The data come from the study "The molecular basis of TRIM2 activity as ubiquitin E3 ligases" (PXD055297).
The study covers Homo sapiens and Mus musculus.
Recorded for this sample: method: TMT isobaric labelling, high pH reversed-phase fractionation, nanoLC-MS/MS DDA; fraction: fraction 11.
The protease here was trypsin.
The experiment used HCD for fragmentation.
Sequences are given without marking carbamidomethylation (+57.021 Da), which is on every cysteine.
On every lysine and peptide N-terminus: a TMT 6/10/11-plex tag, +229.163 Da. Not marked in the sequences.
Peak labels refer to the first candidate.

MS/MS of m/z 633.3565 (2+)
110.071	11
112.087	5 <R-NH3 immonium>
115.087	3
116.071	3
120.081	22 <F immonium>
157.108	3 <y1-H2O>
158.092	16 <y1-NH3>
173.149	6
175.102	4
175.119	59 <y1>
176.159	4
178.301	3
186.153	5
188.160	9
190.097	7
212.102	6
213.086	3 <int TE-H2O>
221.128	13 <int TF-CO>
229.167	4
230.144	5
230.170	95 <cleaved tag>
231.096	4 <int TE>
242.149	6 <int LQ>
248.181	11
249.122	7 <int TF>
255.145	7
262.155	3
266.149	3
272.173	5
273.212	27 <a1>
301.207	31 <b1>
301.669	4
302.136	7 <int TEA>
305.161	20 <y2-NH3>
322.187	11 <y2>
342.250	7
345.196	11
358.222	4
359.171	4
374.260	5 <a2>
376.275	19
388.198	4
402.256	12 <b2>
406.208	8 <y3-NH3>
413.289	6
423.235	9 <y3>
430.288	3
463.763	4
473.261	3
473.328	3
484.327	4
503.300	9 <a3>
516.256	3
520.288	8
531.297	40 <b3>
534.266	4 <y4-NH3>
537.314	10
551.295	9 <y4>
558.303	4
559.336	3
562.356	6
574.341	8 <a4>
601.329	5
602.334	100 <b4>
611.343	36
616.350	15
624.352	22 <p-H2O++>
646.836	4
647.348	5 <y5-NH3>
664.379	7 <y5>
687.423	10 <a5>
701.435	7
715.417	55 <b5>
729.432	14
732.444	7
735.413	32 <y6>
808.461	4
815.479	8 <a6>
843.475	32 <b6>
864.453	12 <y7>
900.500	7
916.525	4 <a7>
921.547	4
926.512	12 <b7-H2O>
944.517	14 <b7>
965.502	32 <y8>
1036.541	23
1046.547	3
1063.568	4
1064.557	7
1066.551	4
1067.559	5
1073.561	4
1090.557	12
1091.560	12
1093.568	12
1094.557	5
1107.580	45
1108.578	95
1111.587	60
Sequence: ATEALQTFR
Probability correct: 99%
Modified residues: only the fixed ones
Chemical formula: C53[13C]4H93N14[15N]O17
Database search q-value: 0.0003
Neutral mass: 1264.698 Da